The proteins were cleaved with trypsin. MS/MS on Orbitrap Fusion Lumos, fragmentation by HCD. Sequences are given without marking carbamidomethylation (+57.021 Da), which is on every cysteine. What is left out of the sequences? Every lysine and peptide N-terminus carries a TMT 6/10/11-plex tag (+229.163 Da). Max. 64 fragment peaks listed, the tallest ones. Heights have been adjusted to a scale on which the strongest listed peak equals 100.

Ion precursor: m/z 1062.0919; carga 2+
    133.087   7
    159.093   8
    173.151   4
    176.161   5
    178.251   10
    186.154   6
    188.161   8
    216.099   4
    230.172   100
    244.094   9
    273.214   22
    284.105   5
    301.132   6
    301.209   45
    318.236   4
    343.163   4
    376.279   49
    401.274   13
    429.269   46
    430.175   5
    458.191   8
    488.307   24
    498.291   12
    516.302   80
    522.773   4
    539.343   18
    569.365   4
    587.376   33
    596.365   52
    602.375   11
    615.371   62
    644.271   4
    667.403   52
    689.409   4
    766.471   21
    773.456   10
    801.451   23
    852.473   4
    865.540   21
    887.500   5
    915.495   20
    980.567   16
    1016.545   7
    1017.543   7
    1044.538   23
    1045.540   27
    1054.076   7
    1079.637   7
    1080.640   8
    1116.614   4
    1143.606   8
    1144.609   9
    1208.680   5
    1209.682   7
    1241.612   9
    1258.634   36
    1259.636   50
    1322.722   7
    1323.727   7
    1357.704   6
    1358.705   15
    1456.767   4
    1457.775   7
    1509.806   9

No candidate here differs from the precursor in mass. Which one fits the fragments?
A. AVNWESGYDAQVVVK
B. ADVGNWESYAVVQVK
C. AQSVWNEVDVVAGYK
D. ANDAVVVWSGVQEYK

Final answer: C, AQSVWNEVDVVAGYK.

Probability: 0.99
Explained peaks: 230.172 = tag ion, 516.302 = b3, 615.371 = b4, 596.365 = y3, 667.403 = y4, 1259.636 = b9 iso1, 376.279 = y1, 429.269 = b2, 301.209 = b1, 1258.634 = b9, 587.376 = a4, 1045.540 = b7 iso1, 488.307 = a3, 801.451 = b5, 1044.538 = b7, 273.214 = a1, 766.471 = y5, 865.540 = y6, 915.495 = b6, 539.343 = y2, 980.567 = y7, 401.274 = a2, 498.291 = b3-H2O, 773.456 = a5, 244.094 = NE internal, 1241.612 = b9-NH3, 1509.806 = b12-H2O, 1144.609 = b8 iso1, 1080.640 = y8 iso1, 159.093 = imm W, 1143.606 = b8, 458.191 = NEVD internal, 1079.637 = y8, 1323.727 = y10 iso1, 1209.682 = y9 iso1, 1322.722 = y10, 1017.543 = a7 iso1, 1016.545 = a7, 1357.704 = b10, 301.132 = WN internal, 1208.680 = y9, 887.500 = a6, 430.175 = WNE internal, 343.163 = NEV internal, 1456.767 = b11, 216.099 = QS internal